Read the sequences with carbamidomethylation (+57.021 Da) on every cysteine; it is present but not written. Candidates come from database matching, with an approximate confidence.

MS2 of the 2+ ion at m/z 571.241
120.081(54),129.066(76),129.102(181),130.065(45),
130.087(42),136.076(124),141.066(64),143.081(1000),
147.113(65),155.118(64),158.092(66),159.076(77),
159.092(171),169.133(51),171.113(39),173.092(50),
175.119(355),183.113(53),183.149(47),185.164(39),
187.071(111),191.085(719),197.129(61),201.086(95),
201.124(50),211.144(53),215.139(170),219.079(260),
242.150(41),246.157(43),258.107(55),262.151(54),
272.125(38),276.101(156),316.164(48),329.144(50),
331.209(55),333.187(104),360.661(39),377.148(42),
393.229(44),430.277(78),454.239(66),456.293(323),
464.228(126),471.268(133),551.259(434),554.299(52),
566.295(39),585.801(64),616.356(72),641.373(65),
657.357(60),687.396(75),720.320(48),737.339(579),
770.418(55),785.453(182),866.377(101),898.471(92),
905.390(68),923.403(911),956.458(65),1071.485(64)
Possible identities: {"SMGEWSMASR": 0.99}
Mods: none | Formula: C46H72N14O16S2 | Explained intensity: 52% | Bond coverage: 8 of 9 | Organism: Cupriavidus metallidurans | Measured neutral mass: 1140.467 Da | Cleavage: one end was not made by the enzyme
Assigned peaks:
120.081(54) = none,129.066(76) = none,129.102(181) = none,130.065(45) = none,
130.087(42) = none,136.076(124) = none,141.066(64) = internal AS-H2O,143.081(1000) = none,
147.113(65) = none,155.118(64) = none,158.092(66) = y(1)-NH3,159.076(77) = internal AS,
159.092(171) = imm(W),169.133(51) = none,171.113(39) = none,173.092(50) = none,
175.119(355) = y(1),183.113(53) = none,183.149(47) = none,185.164(39) = none,
187.071(111) = internal GE,191.085(719) = a(2),197.129(61) = none,201.086(95) = none,
201.124(50) = none,211.144(53) = none,215.139(170) = none,219.079(260) = b(2),
242.150(41) = none,246.157(43) = none,258.107(55) = none,262.151(54) = y(2),
272.125(38) = none,276.101(156) = b(3),316.164(48) = y(3)-NH3,329.144(50) = none,
331.209(55) = none,333.187(104) = y(3),360.661(39) = y(6)-NH3 2+,377.148(42) = internal SMAS,
393.229(44) = none,430.277(78) = none,454.239(66) = none,456.293(323) = none,
464.228(126) = y(4),471.268(133) = none,551.259(434) = y(5),554.299(52) = none,
566.295(39) = none,585.801(64) = none,616.356(72) = none,641.373(65) = none,
657.357(60) = none,687.396(75) = none,720.320(48) = none,737.339(579) = y(6),
770.418(55) = none,785.453(182) = none,866.377(101) = y(7),898.471(92) = none,
905.390(68) = y(8)-H2O,923.403(911) = y(8),956.458(65) = none,1071.485(64) = none

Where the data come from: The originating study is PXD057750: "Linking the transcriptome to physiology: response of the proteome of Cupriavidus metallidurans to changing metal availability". Origin (species): Cupriavidus metallidurans CH34. Conditions of this sample: medium: Tris-buffered mineral salt medium with sodium gluconate. Peptides were produced with trypsin as the protease. Instrument: Orbitrap Exploris 480, HCD.